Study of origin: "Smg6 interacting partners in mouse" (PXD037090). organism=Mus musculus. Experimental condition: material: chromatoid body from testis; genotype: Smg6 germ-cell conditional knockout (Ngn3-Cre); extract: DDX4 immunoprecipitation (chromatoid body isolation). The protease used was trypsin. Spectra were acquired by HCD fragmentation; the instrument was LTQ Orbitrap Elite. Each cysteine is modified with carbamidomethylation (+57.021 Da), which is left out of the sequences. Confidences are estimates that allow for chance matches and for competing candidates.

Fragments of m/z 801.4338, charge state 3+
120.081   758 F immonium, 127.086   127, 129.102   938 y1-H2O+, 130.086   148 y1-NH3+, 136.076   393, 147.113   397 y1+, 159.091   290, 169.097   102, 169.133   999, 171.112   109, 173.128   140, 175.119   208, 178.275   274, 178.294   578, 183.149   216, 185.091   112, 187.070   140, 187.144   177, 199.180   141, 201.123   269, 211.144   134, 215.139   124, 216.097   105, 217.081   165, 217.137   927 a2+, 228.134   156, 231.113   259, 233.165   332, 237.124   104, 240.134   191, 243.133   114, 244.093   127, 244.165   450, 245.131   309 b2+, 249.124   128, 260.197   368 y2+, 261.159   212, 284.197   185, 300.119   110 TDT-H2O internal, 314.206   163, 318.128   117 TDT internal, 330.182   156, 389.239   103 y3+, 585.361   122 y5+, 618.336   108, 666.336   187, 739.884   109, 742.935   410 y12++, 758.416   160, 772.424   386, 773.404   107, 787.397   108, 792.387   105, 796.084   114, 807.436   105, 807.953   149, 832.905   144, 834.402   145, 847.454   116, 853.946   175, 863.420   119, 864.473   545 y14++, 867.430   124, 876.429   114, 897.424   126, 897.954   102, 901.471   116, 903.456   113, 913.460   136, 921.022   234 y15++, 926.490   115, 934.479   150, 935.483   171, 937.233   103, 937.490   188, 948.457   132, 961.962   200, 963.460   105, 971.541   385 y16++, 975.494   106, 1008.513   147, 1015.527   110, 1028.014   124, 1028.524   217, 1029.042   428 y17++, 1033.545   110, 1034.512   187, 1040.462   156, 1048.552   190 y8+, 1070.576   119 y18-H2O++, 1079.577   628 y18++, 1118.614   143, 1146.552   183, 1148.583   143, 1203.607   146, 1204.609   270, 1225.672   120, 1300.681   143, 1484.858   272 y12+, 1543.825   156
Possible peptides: {"LMTDTINEPILLCRFPVEIK": "99%"}
Modifications: only the fixed ones
Chemical formula: C108H180N26O31S2
Monoisotopic mass: 2401.2749 Da
Intensity explained: 35%
Backbone bonds with an ion: 11 of 19
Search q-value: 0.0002
Protein: Asparagine--tRNA ligase, cytoplasmic (Nars1, Q8BP47)
Position in protein: 437-456
Species: Mus musculus
Neutral mass: 2401.280 Da